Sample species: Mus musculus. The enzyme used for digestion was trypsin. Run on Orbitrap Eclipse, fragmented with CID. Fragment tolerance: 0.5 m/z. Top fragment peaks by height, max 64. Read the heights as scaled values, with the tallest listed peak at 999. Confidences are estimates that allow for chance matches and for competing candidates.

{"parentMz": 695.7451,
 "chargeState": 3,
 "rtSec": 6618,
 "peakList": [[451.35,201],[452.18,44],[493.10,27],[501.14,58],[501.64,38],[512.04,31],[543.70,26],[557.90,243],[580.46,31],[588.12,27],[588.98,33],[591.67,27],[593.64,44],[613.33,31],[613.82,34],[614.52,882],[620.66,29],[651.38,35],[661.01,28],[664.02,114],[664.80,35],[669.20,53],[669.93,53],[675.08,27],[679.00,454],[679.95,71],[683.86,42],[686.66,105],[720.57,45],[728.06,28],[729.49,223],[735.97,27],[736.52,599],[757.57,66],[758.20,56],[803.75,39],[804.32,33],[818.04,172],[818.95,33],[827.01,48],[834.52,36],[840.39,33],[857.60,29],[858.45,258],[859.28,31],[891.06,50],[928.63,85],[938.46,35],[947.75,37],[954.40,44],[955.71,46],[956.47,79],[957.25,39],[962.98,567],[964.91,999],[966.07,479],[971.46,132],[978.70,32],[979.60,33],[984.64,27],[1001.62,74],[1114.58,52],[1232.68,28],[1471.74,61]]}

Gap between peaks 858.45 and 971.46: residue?
They sit 113.01 apart, and that matches leucine or isoleucine (L/I) (residue mass 113.08).

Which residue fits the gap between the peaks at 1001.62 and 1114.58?
gap=112.96; residue=leucine or isoleucine (L/I); residue mass=113.08

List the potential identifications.
(tmtpro)-LREAVQLLEDYK(tmtpro), very high

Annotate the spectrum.
m/z 614.52: y2 or b8++
m/z 736.52: b10++
m/z 679.00: b9++
m/z 858.45: y4
m/z 557.90: b7++
m/z 729.49: y3
m/z 451.35: y1
m/z 818.04: b11++
m/z 971.46: y5
m/z 1001.62: b6
m/z 1471.74: b10
m/z 1114.58: b7
m/z 452.18: y1 13C
m/z 834.52: y11++
m/z 859.28: y4 13C

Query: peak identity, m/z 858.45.
m/z: 858.45 | Ion: y4 | Description: the last 4 residues (EDYK), charge 1+